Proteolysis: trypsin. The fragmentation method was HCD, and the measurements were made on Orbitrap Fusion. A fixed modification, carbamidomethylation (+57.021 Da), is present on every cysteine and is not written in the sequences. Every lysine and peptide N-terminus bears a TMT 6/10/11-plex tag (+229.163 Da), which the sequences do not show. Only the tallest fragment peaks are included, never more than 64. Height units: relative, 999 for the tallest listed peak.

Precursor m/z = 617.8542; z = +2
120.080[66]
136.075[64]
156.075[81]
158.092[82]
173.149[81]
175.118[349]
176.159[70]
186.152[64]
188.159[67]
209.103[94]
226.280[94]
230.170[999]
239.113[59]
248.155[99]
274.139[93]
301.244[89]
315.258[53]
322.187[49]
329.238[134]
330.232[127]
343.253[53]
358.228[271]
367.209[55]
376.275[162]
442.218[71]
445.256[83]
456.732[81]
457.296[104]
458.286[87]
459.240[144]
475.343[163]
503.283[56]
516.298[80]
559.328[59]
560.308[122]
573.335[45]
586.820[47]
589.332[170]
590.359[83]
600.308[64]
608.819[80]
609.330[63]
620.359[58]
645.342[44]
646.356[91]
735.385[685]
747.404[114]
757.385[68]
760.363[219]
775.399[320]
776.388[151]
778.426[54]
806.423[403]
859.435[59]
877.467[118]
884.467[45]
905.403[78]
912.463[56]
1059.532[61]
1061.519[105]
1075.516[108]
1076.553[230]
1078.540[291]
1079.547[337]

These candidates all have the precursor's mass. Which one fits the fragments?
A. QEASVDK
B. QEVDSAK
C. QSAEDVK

Best fit: C
Matched fragment ions of the b and y series: 5 for A, 4 for B and 9 for C.

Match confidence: confident
Assignments:
intact tag 230.17
a(1) 330.23
b(1) 358.23
y(1) 376.28
b(2) 445.26
y(2) 475.34
b(3) 516.30
y(3)-NH3 573.34
b(4) 645.34
b(5) 760.36
b(6) 859.44
y(6) 877.47